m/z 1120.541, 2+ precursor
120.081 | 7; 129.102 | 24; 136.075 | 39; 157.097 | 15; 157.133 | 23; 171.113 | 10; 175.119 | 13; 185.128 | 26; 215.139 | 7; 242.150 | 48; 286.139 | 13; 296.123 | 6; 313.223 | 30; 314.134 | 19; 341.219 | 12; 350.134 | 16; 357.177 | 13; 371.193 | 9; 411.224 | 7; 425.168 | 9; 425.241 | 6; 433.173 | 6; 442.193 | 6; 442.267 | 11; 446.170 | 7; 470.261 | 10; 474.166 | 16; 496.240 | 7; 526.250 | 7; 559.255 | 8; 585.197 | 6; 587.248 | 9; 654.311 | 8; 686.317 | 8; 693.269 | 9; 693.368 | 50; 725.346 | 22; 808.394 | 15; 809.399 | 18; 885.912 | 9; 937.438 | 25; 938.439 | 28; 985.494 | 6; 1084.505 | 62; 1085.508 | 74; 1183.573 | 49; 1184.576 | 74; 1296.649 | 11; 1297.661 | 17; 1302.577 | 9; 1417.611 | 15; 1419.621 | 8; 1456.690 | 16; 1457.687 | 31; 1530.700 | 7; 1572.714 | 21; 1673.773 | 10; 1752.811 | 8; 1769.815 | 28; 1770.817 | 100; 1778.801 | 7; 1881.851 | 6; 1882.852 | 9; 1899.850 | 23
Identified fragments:
411.224 y3
526.250 y4
654.311 y5
725.346 y6
985.494 y8
1302.577 y11
1417.611 y12
1530.700 y13
1778.801 y15
129.102 y1-H2O
937.438 y16-H2O(2+)
693.368 b6-NH3
120.081 Imm-F
136.075 Imm-Y
First choice: GKYITFIDSDDFIAQDTYK
Conf.: probable, 95%
Modifications: none; Molecular formula: C103H150N22O34; Calculated mass: 2239.0685 Da; Matched intensity: 19%; Cleavages seen: 9 of 18; Observed mass: 2239.067 Da
Likely also present: ALGVEPTDC[+57.0215]IVFEDSFNGLR (2+, m/z 1120.04): y1 175.119, b2 185.128, b3 242.150, b4 341.219, b5 470.261, y7 808.394, y9 1084.505, y10 1183.573, y11 1296.649, y12 1456.690, y15 1769.815

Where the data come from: The sample was sourced from Prevotella intermedia ATCC 25611 = DSM 20706. Sample conditions: strain: ATCC 25611. Proteins were digested with trypsin. Instrument = Orbitrap Fusion Lumos.